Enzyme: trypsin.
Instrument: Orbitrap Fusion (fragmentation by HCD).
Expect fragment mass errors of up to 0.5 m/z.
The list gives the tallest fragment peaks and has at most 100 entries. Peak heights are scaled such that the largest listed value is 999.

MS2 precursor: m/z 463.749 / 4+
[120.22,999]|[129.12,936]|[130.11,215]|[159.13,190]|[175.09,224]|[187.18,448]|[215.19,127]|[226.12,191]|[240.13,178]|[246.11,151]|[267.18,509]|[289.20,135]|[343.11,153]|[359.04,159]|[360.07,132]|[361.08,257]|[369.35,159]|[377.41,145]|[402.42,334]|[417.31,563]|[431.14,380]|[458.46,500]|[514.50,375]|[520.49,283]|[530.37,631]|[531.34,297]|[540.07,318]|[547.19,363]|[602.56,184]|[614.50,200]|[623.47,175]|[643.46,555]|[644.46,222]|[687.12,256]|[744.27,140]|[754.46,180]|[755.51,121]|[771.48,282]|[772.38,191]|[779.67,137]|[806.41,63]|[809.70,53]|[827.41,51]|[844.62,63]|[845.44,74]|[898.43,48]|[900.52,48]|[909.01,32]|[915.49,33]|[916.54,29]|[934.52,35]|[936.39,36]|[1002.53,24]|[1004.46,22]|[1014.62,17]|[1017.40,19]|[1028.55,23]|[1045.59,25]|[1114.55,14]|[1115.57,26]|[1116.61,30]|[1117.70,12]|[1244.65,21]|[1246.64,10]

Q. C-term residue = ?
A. The residue is arginine (R).

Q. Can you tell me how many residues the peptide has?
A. It has 15 residues.

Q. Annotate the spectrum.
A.
* 175.09 = y1 +R
* 289.20 = y2 +N
* 417.31 = y3 +Q
* 530.37 = y4 +L
* 643.46 = y5 +I
* 771.48 = y6 +Q
* 1014.62 = y8 +DK
* 1115.57 = y9 +T
* 1244.65 = y10 +E
* 687.12 = y11++ +K
* 458.46 = y11+++
* 744.27 = y12++ +N
* 779.67 = y13++ +A
* 369.35 = b6++
* 754.46 = y6-NH3
* 936.39 = b8-NH3
* 267.18 = a2
* 120.22 = imm(F)
* 531.34 = y4 iso1
* 644.46 = y5 iso1

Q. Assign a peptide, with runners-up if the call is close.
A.
1. FFANKETDKQILQNR (confidence 99%)

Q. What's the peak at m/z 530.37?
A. What appears at m/z 530.37 is y4, namely the last 4 residues (LQNR), charge 1+.

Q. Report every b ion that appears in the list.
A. b6.

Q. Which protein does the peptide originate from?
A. Unconventional myosin-VI (Myo6, Q64331), residues 281 to 295.